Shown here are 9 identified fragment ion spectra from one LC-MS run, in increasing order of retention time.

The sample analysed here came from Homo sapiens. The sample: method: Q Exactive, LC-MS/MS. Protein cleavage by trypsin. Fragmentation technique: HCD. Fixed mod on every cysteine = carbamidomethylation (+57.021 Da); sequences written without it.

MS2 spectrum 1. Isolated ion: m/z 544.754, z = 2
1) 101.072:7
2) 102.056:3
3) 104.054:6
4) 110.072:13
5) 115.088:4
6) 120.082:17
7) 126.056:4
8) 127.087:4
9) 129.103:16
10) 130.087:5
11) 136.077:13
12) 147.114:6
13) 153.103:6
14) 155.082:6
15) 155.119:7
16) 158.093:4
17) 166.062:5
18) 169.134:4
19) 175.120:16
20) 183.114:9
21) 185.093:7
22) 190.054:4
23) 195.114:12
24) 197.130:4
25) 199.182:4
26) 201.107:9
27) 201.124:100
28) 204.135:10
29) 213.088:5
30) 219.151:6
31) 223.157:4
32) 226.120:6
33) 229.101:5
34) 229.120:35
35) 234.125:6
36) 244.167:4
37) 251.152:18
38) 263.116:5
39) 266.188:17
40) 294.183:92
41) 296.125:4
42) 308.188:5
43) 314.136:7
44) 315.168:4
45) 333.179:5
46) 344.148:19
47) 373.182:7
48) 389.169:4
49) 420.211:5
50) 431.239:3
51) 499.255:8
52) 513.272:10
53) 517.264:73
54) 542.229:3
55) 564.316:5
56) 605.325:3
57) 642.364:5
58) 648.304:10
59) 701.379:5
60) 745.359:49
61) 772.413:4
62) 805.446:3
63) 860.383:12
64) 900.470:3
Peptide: N(deam)LDPMPSEGK, confident
Labelled peaks:
1) 101.072:7 none
2) 102.056:3 immonium E
3) 104.054:6 immonium M
4) 110.072:13 none
5) 115.088:4 none
6) 120.082:17 none
7) 126.056:4 none
8) 127.087:4 none
9) 129.103:16 y1-H2O
10) 130.087:5 y1-NH3
11) 136.077:13 none
12) 147.114:6 y1
13) 153.103:6 none
14) 155.082:6 none
15) 155.119:7 none
16) 158.093:4 none
17) 166.062:5 none
18) 169.134:4 none
19) 175.120:16 none
20) 183.114:9 none
21) 185.093:7 internal-PS
22) 190.054:4 none
23) 195.114:12 none
24) 197.130:4 none
25) 199.182:4 none
26) 201.107:9 internal-PM-CO
27) 201.124:100 a2
28) 204.135:10 y2
29) 213.088:5 internal-DP
30) 219.151:6 none
31) 223.157:4 none
32) 226.120:6 none
33) 229.101:5 internal-PM
34) 229.120:35 b2
35) 234.125:6 none
36) 244.167:4 none
37) 251.152:18 none
38) 263.116:5 none
39) 266.188:17 none
40) 294.183:92 none
41) 296.125:4 internal-PSE-H2O
42) 308.188:5 none
43) 314.136:7 internal-PSE
44) 315.168:4 y3-H2O
45) 333.179:5 y3
46) 344.148:19 b3
47) 373.182:7 y7++
48) 389.169:4 none
49) 420.211:5 y4
50) 431.239:3 none
51) 499.255:8 y5-H2O
52) 513.272:10 none
53) 517.264:73 y5
54) 542.229:3 internal-PMPSE
55) 564.316:5 none
56) 605.325:3 none
57) 642.364:5 none
58) 648.304:10 y6
59) 701.379:5 none
60) 745.359:49 y7
61) 772.413:4 none
62) 805.446:3 none
63) 860.383:12 y8
64) 900.470:3 none

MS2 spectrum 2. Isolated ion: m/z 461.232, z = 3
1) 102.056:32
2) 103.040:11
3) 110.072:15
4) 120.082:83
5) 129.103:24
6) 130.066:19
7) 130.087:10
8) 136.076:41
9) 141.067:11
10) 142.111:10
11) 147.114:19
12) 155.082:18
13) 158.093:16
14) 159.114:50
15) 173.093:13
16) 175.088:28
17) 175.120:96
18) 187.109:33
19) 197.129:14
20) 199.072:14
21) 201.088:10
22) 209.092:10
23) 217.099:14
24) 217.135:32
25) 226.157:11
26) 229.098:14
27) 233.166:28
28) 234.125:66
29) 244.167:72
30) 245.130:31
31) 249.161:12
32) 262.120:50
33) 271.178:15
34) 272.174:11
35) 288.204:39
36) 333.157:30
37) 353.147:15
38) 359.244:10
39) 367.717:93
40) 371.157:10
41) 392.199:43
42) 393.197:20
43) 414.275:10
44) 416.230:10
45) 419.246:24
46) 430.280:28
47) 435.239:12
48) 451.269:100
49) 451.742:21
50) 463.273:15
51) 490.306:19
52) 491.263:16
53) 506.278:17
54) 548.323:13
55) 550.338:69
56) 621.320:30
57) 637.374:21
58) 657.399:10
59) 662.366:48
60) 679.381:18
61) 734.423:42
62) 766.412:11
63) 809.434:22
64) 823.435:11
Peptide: NFAEPGSEVYLR, confident
Labelled peaks:
1) 102.056:32 immonium E
2) 103.040:11 none
3) 110.072:15 none
4) 120.082:83 immonium F
5) 129.103:24 none
6) 130.066:19 none
7) 130.087:10 none
8) 136.076:41 immonium Y
9) 141.067:11 none
10) 142.111:10 none
11) 147.114:19 none
12) 155.082:18 none
13) 158.093:16 y1-NH3
14) 159.114:50 none
15) 173.093:13 none
16) 175.088:28 none
17) 175.120:96 y1
18) 187.109:33 none
19) 197.129:14 none
20) 199.072:14 none
21) 201.088:10 none
22) 209.092:10 none
23) 217.099:14 none
24) 217.135:32 none
25) 226.157:11 none
26) 229.098:14 none
27) 233.166:28 none
28) 234.125:66 a2
29) 244.167:72 none
30) 245.130:31 none
31) 249.161:12 none
32) 262.120:50 b2
33) 271.178:15 y2-NH3
34) 272.174:11 none
35) 288.204:39 y2
36) 333.157:30 b3
37) 353.147:15 none
38) 359.244:10 none
39) 367.717:93 none
40) 371.157:10 internal-EPGS
41) 392.199:43 none
42) 393.197:20 none
43) 414.275:10 none
44) 416.230:10 none
45) 419.246:24 none
46) 430.280:28 none
47) 435.239:12 none
48) 451.269:100 y3
49) 451.742:21 y8-H2O++
50) 463.273:15 none
51) 490.306:19 none
52) 491.263:16 none
53) 506.278:17 none
54) 548.323:13 none
55) 550.338:69 y4
56) 621.320:30 none
57) 637.374:21 none
58) 657.399:10 none
59) 662.366:48 none
60) 679.381:18 y5
61) 734.423:42 none
62) 766.412:11 y6
63) 809.434:22 none
64) 823.435:11 y7

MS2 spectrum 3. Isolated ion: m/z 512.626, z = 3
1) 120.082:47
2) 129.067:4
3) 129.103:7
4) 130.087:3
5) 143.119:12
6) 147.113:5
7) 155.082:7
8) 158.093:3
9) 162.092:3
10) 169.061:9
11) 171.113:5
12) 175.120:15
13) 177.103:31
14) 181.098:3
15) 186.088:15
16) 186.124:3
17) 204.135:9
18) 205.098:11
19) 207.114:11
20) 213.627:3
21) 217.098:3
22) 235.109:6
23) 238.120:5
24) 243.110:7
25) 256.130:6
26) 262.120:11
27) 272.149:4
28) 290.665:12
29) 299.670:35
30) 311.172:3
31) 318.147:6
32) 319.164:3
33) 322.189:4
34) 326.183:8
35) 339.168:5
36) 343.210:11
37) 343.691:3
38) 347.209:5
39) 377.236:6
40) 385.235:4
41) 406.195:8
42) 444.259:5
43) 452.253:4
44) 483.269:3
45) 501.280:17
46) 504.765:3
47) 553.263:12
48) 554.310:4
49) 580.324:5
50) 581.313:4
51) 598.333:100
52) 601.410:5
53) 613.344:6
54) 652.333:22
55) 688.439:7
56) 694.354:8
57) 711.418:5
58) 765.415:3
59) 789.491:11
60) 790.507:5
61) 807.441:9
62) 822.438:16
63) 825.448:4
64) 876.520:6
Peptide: GQGLTGPTLLPGTPAR, confident
Labelled peaks:
1) 120.082:47 none
2) 129.067:4 none
3) 129.103:7 none
4) 130.087:3 none
5) 143.119:12 internal-GL-CO
6) 147.113:5 none
7) 155.082:7 internal-GP
8) 158.093:3 a2
9) 162.092:3 none
10) 169.061:9 b2-NH3
11) 171.113:5 internal-GL
12) 175.120:15 y1
13) 177.103:31 none
14) 181.098:3 none
15) 186.088:15 b2
16) 186.124:3 none
17) 204.135:9 none
18) 205.098:11 none
19) 207.114:11 none
20) 213.627:3 y4-H2O++
21) 217.098:3 none
22) 235.109:6 none
23) 238.120:5 internal-TGP-H2O
24) 243.110:7 b3
25) 256.130:6 internal-TGP
26) 262.120:11 none
27) 272.149:4 none
28) 290.665:12 y6-H2O++
29) 299.670:35 y6++
30) 311.172:3 none
31) 318.147:6 none
32) 319.164:3 none
33) 322.189:4 none
34) 326.183:8 y3-NH3
35) 339.168:5 b4-NH3
36) 343.210:11 y3
37) 343.691:3 none
38) 347.209:5 y7-H2O++
39) 377.236:6 none
40) 385.235:4 none
41) 406.195:8 none
42) 444.259:5 y4
43) 452.253:4 none
44) 483.269:3 y5-H2O
45) 501.280:17 y5
46) 504.765:3 none
47) 553.263:12 none
48) 554.310:4 none
49) 580.324:5 y6-H2O
50) 581.313:4 y6-NH3
51) 598.333:100 y6
52) 601.410:5 none
53) 613.344:6 none
54) 652.333:22 none
55) 688.439:7 none
56) 694.354:8 b8-H2O
57) 711.418:5 y7
58) 765.415:3 none
59) 789.491:11 none
60) 790.507:5 none
61) 807.441:9 b9-H2O
62) 822.438:16 none
63) 825.448:4 b9
64) 876.520:6 none

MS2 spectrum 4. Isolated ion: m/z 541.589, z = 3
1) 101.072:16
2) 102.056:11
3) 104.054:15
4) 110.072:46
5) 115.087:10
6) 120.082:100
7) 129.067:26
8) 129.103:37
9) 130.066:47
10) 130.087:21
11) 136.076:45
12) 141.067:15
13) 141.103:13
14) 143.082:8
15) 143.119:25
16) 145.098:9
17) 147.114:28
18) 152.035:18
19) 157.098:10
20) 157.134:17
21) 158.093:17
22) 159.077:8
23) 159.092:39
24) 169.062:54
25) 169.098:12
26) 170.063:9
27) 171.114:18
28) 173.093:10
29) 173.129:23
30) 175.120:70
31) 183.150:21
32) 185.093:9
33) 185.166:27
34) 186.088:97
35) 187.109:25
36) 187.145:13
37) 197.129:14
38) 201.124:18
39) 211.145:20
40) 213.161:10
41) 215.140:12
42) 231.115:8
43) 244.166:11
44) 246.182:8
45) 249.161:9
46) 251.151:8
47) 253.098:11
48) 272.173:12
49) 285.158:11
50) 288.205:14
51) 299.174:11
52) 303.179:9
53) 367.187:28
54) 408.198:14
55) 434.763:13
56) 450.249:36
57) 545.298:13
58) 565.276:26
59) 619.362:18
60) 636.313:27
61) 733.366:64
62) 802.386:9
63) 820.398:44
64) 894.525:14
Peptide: GQLGNWM(ox)SPADFQR, confident
Labelled peaks:
1) 101.072:16 immonium Q
2) 102.056:11 none
3) 104.054:15 immonium M
4) 110.072:46 none
5) 115.087:10 none
6) 120.082:100 immonium F
7) 129.067:26 none
8) 129.103:37 none
9) 130.066:47 none
10) 130.087:21 none
11) 136.076:45 none
12) 141.067:15 none
13) 141.103:13 internal-PA-CO
14) 143.082:8 none
15) 143.119:25 internal-LG-CO
16) 145.098:9 none
17) 147.114:28 none
18) 152.035:18 none
19) 157.098:10 internal-SP-CO
20) 157.134:17 none
21) 158.093:17 a2
22) 159.077:8 none
23) 159.092:39 immonium W
24) 169.062:54 b2-NH3
25) 169.098:12 internal-PA
26) 170.063:9 none
27) 171.114:18 internal-LG
28) 173.093:10 none
29) 173.129:23 none
30) 175.120:70 y1
31) 183.150:21 none
32) 185.093:9 internal-SP
33) 185.166:27 none
34) 186.088:97 b2
35) 187.109:25 none
36) 187.145:13 none
37) 197.129:14 none
38) 201.124:18 none
39) 211.145:20 none
40) 213.161:10 none
41) 215.140:12 none
42) 231.115:8 none
43) 244.166:11 none
44) 246.182:8 none
45) 249.161:9 none
46) 251.151:8 none
47) 253.098:11 none
48) 272.173:12 none
49) 285.158:11 internal-LGN
50) 288.205:14 none
51) 299.174:11 b3
52) 303.179:9 y2
53) 367.187:28 y6++
54) 408.198:14 none
55) 434.763:13 none
56) 450.249:36 y3
57) 545.298:13 none
58) 565.276:26 y4
59) 619.362:18 none
60) 636.313:27 y5
61) 733.366:64 y6
62) 802.386:9 y7-H2O
63) 820.398:44 y7
64) 894.525:14 none

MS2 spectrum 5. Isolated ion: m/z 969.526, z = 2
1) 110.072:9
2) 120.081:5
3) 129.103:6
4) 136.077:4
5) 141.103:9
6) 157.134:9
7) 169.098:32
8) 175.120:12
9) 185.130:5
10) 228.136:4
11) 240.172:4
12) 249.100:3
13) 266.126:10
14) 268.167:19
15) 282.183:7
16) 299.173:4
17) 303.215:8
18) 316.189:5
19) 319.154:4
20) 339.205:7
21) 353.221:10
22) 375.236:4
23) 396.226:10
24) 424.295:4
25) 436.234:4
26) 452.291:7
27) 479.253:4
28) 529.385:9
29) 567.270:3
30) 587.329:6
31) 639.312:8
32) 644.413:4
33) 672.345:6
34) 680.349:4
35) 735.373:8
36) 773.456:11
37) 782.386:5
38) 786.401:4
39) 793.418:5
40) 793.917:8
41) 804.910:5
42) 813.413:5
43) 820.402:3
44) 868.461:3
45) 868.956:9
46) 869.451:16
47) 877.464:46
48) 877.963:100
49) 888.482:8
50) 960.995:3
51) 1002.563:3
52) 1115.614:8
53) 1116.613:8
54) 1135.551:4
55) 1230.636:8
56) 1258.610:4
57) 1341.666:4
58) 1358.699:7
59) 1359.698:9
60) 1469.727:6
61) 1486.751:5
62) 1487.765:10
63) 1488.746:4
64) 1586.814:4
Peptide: ALPAVQQN(deam)NLDEDLIRK, probable or ALPAVQQNN(deam)LDEDLIRK, unlikely
The doubt is over which residue is modified.
Labelled peaks, taking the likeliest candidate:
1) 110.072:9 none
2) 120.081:5 none
3) 129.103:6 y1-H2O
4) 136.077:4 none
5) 141.103:9 none
6) 157.134:9 a2
7) 169.098:32 none
8) 175.120:12 none
9) 185.130:5 b2
10) 228.136:4 none
11) 240.172:4 none
12) 249.100:3 none
13) 266.126:10 none
14) 268.167:19 internal-PAV
15) 282.183:7 b3
16) 299.173:4 internal-AVQ
17) 303.215:8 y2
18) 316.189:5 none
19) 319.154:4 none
20) 339.205:7 none
21) 353.221:10 b4
22) 375.236:4 none
23) 396.226:10 internal-PAVQ
24) 424.295:4 a5
25) 436.234:4 none
26) 452.291:7 b5
27) 479.253:4 none
28) 529.385:9 y4
29) 567.270:3 none
30) 587.329:6 none
31) 639.312:8 internal-PAVQQN(deam)
32) 644.413:4 y5
33) 672.345:6 none
34) 680.349:4 none
35) 735.373:8 y12-NH3++
36) 773.456:11 y6
37) 782.386:5 none
38) 786.401:4 none
39) 793.418:5 y13++
40) 793.917:8 y13++ iso1
41) 804.910:5 none
42) 813.413:5 none
43) 820.402:3 none
44) 868.461:3 y15-H2O++
45) 868.956:9 y15-NH3++
46) 869.451:16 y15-NH3++ iso1
47) 877.464:46 y15++
48) 877.963:100 none
49) 888.482:8 y7
50) 960.995:3 none
51) 1002.563:3 none
52) 1115.614:8 y9
53) 1116.613:8 y9 iso1
54) 1135.551:4 none
55) 1230.636:8 y10
56) 1258.610:4 none
57) 1341.666:4 y11-NH3
58) 1358.699:7 y11
59) 1359.698:9 y11 iso1
60) 1469.727:6 y12-NH3
61) 1486.751:5 y12
62) 1487.765:10 none
63) 1488.746:4 none
64) 1586.814:4 none

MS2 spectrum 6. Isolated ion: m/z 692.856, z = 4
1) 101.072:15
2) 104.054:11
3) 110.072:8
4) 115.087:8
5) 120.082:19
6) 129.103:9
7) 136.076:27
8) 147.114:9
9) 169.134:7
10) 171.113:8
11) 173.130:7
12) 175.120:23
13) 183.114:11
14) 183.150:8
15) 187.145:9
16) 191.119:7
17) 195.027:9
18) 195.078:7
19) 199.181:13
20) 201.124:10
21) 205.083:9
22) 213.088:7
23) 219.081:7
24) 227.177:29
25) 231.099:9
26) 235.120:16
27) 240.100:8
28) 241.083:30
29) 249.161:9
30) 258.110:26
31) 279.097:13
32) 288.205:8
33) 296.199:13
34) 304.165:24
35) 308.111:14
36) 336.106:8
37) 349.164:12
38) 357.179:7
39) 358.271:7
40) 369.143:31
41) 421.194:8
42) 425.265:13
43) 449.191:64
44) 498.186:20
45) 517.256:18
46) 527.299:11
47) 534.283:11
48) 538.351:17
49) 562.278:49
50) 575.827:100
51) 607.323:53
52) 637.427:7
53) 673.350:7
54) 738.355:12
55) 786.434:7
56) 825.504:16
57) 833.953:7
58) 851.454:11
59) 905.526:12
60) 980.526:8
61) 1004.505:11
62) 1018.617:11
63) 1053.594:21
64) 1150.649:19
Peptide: EEQEVAM(ox)LGVPHNPAPPMSTVIHIR, probable
Labelled peaks:
1) 101.072:15 immonium Q
2) 104.054:11 immonium M
3) 110.072:8 immonium H
4) 115.087:8 none
5) 120.082:19 none
6) 129.103:9 none
7) 136.076:27 none
8) 147.114:9 none
9) 169.134:7 none
10) 171.113:8 none
11) 173.130:7 none
12) 175.120:23 y1
13) 183.114:11 none
14) 183.150:8 none
15) 187.145:9 none
16) 191.119:7 none
17) 195.027:9 none
18) 195.078:7 none
19) 199.181:13 none
20) 201.124:10 none
21) 205.083:9 none
22) 213.088:7 none
23) 219.081:7 none
24) 227.177:29 none
25) 231.099:9 a2
26) 235.120:16 none
27) 240.100:8 none
28) 241.083:30 b2-H2O
29) 249.161:9 none
30) 258.110:26 none
31) 279.097:13 none
32) 288.205:8 y2
33) 296.199:13 none
34) 304.165:24 none
35) 308.111:14 none
36) 336.106:8 none
37) 349.164:12 internal-PHN
38) 357.179:7 internal-QEV
39) 358.271:7 none
40) 369.143:31 b3-H2O
41) 421.194:8 none
42) 425.265:13 y3
43) 449.191:64 none
44) 498.186:20 b4-H2O
45) 517.256:18 internal-PHNPA
46) 527.299:11 y9++
47) 534.283:11 none
48) 538.351:17 y4
49) 562.278:49 none
50) 575.827:100 y10++
51) 607.323:53 none
52) 637.427:7 none
53) 673.350:7 none
54) 738.355:12 none
55) 786.434:7 none
56) 825.504:16 y7
57) 833.953:7 y15++
58) 851.454:11 none
59) 905.526:12 none
60) 980.526:8 none
61) 1004.505:11 none
62) 1018.617:11 none
63) 1053.594:21 y9
64) 1150.649:19 y10

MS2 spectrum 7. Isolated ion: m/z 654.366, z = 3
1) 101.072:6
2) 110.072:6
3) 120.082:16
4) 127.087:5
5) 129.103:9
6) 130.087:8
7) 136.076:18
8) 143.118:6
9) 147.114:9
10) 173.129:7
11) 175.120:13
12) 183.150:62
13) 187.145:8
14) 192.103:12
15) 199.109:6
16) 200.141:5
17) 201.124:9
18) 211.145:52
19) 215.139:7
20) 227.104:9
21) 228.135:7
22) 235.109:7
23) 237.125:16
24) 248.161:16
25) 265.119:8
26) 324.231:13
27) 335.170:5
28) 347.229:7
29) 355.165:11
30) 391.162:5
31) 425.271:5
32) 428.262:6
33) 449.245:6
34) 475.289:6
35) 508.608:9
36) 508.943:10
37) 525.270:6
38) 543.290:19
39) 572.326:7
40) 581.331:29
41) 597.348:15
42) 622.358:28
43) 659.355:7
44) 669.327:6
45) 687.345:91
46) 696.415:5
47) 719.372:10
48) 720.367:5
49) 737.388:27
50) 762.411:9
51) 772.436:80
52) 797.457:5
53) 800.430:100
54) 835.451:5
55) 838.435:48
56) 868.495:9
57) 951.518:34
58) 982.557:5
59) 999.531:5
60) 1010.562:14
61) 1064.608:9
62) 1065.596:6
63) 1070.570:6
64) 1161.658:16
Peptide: RTAVDSGIPLLTN(deam)FQVTK, confident
Labelled peaks:
1) 101.072:6 immonium Q
2) 110.072:6 none
3) 120.082:16 immonium F
4) 127.087:5 none
5) 129.103:9 y1-H2O
6) 130.087:8 y1-NH3
7) 136.076:18 none
8) 143.118:6 none
9) 147.114:9 y1
10) 173.129:7 internal-VT-CO
11) 175.120:13 none
12) 183.150:62 internal-IP-CO
13) 187.145:8 internal-LT-CO
14) 192.103:12 none
15) 199.109:6 none
16) 200.141:5 internal-QV-CO
17) 201.124:9 internal-VT
18) 211.145:52 internal-IP
19) 215.139:7 internal-LT
20) 227.104:9 none
21) 228.135:7 internal-QV
22) 235.109:7 none
23) 237.125:16 none
24) 248.161:16 y2
25) 265.119:8 none
26) 324.231:13 internal-IPL
27) 335.170:5 b7-H2O++
28) 347.229:7 y3
29) 355.165:11 none
30) 391.162:5 internal-N(deam)FQ
31) 425.271:5 none
32) 428.262:6 b4
33) 449.245:6 b9++
34) 475.289:6 y4
35) 508.608:9 none
36) 508.943:10 none
37) 525.270:6 none
38) 543.290:19 b5
39) 572.326:7 y10-H2O++
40) 581.331:29 y10++
41) 597.348:15 none
42) 622.358:28 y5
43) 659.355:7 none
44) 669.327:6 b7-H2O
45) 687.345:91 b7
46) 696.415:5 none
47) 719.372:10 y6-H2O
48) 720.367:5 none
49) 737.388:27 y6
50) 762.411:9 none
51) 772.436:80 a8
52) 797.457:5 none
53) 800.430:100 b8
54) 835.451:5 none
55) 838.435:48 y7
56) 868.495:9 none
57) 951.518:34 y8
58) 982.557:5 none
59) 999.531:5 none
60) 1010.562:14 b10
61) 1064.608:9 y9
62) 1065.596:6 none
63) 1070.570:6 none
64) 1161.658:16 y10

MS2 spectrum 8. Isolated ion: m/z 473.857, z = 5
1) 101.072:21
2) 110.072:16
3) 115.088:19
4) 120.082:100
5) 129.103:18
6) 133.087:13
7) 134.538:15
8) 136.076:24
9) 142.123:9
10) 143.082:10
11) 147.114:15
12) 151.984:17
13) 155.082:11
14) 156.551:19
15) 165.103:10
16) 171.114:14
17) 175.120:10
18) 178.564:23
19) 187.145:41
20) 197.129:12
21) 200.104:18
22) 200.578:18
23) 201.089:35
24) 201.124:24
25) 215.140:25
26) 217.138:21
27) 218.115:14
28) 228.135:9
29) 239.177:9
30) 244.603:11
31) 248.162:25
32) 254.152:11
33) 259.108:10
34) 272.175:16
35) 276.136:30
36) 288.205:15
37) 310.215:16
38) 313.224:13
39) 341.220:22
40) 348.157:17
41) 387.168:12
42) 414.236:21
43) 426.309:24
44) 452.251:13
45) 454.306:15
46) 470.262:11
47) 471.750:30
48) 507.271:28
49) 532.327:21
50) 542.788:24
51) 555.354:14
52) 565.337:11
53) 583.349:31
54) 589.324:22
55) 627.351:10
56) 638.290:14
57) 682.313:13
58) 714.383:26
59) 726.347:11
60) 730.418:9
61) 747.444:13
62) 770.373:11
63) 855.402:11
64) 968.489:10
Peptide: LTLYDIAHTPGVAADLSHIETK, probable
Labelled peaks:
1) 101.072:21 none
2) 110.072:16 immonium H
3) 115.088:19 none
4) 120.082:100 none
5) 129.103:18 y1-H2O
6) 133.087:13 none
7) 134.538:15 none
8) 136.076:24 immonium Y
9) 142.123:9 none
10) 143.082:10 none
11) 147.114:15 y1
12) 151.984:17 none
13) 155.082:11 none
14) 156.551:19 none
15) 165.103:10 none
16) 171.114:14 none
17) 175.120:10 none
18) 178.564:23 none
19) 187.145:41 a2
20) 197.129:12 b2-H2O
21) 200.104:18 none
22) 200.578:18 none
23) 201.089:35 none
24) 201.124:24 none
25) 215.140:25 b2
26) 217.138:21 none
27) 218.115:14 none
28) 228.135:9 internal-GVA
29) 239.177:9 none
30) 244.603:11 none
31) 248.162:25 y2
32) 254.152:11 internal-PGV
33) 259.108:10 none
34) 272.175:16 none
35) 276.136:30 none
36) 288.205:15 none
37) 310.215:16 b3-H2O
38) 313.224:13 none
39) 341.220:22 none
40) 348.157:17 none
41) 387.168:12 none
42) 414.236:21 y7++
43) 426.309:24 none
44) 452.251:13 none
45) 454.306:15 none
46) 470.262:11 none
47) 471.750:30 y8++
48) 507.271:28 y9++
49) 532.327:21 none
50) 542.788:24 y10++
51) 555.354:14 none
52) 565.337:11 none
53) 583.349:31 none
54) 589.324:22 none
55) 627.351:10 y5
56) 638.290:14 none
57) 682.313:13 none
58) 714.383:26 y6
59) 726.347:11 none
60) 730.418:9 none
61) 747.444:13 none
62) 770.373:11 none
63) 855.402:11 none
64) 968.489:10 none

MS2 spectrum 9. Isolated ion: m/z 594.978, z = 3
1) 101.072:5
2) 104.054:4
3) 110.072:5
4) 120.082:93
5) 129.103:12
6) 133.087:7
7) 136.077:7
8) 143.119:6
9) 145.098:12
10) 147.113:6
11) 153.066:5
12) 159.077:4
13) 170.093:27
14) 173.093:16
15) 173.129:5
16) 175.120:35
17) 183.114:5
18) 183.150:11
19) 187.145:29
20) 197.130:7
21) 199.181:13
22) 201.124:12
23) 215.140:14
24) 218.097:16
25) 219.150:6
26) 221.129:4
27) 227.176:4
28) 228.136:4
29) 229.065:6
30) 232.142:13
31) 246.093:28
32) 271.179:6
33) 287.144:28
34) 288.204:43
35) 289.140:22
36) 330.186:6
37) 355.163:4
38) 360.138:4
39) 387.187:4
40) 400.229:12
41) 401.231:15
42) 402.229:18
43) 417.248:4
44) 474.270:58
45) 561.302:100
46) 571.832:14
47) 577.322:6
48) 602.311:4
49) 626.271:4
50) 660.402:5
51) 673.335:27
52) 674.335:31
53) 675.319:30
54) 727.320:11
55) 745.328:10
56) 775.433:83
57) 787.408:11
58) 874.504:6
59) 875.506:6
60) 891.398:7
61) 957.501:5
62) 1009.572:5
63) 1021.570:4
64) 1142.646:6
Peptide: NMNSTLTFVTLSGELR, confident
Labelled peaks:
1) 101.072:5 none
2) 104.054:4 immonium M
3) 110.072:5 none
4) 120.082:93 immonium F
5) 129.103:12 none
6) 133.087:7 none
7) 136.077:7 none
8) 143.119:6 none
9) 145.098:12 none
10) 147.113:6 none
11) 153.066:5 none
12) 159.077:4 none
13) 170.093:27 none
14) 173.093:16 none
15) 173.129:5 internal-VT-CO
16) 175.120:35 y1
17) 183.114:5 internal-VT-H2O
18) 183.150:11 none
19) 187.145:29 internal-TL-CO
20) 197.130:7 internal-TL-H2O
21) 199.181:13 none
22) 201.124:12 internal-VT
23) 215.140:14 internal-TL
24) 218.097:16 a2
25) 219.150:6 none
26) 221.129:4 none
27) 227.176:4 none
28) 228.136:4 none
29) 229.065:6 b2-NH3
30) 232.142:13 none
31) 246.093:28 b2
32) 271.179:6 y2-NH3
33) 287.144:28 none
34) 288.204:43 y2
35) 289.140:22 none
36) 330.186:6 none
37) 355.163:4 none
38) 360.138:4 b3
39) 387.187:4 internal-LSGE
40) 400.229:12 none
41) 401.231:15 none
42) 402.229:18 none
43) 417.248:4 y3
44) 474.270:58 y4
45) 561.302:100 y5
46) 571.832:14 none
47) 577.322:6 none
48) 602.311:4 none
49) 626.271:4 none
50) 660.402:5 none
51) 673.335:27 none
52) 674.335:31 none
53) 675.319:30 none
54) 727.320:11 none
55) 745.328:10 b7-NH3
56) 775.433:83 y7
57) 787.408:11 none
58) 874.504:6 y8
59) 875.506:6 y8 iso1
60) 891.398:7 b8-H2O
61) 957.501:5 none
62) 1009.572:5 none
63) 1021.570:4 y9
64) 1142.646:6 none